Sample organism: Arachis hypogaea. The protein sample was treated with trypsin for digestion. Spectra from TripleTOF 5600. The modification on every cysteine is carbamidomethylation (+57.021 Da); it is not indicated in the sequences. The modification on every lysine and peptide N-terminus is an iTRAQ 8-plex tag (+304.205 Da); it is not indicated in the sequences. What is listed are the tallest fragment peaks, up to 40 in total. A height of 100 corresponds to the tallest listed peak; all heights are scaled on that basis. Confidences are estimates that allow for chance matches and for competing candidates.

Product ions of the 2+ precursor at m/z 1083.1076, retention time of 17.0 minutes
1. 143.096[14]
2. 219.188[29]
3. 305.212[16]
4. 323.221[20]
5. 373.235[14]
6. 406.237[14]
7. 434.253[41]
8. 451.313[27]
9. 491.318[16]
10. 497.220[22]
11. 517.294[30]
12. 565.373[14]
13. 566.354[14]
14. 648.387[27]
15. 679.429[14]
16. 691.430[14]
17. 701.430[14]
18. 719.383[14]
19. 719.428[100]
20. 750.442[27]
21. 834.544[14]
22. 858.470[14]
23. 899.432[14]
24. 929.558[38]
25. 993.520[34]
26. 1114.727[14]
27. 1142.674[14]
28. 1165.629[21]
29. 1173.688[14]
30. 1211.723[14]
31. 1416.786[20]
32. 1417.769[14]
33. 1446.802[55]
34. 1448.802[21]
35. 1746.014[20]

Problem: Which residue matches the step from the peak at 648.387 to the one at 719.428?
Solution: The spacing comes out at 71.041. That corresponds to alanine (A), residue mass 71.037.

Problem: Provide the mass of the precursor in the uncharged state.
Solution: 2164.201 Da, which is the difference m/z − 1.00728 multiplied by 2.

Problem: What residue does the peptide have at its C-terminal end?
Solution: The residue is lysine (K).

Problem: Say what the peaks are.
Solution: y1 +K (451.313), y4 +NAN (750.442), y6 +QD (993.520), y8 +AT (1165.629), y11 +PLA (1446.802), b1 +E (434.253), b3 +TL (648.387), b4 +A (719.428), b6 +PL (929.558), b2-H2O (517.294), a4 (691.430), tag ion (305.212)

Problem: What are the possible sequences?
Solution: ETLAPLAATQDNANK
P(correct): 99%

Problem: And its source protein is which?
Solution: glucan endo-1,3-beta-D-glucosidase (Ahy_B06g080309, A0A444YHM1), residues 91 to 105.

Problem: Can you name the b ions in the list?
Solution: b1, b3, b4 and b6.

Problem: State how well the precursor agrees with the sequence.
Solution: The error is +2.6 ppm, given a calculated m/z of 1083.1047.

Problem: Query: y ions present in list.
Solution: y1, y4, y6, y8 and y11.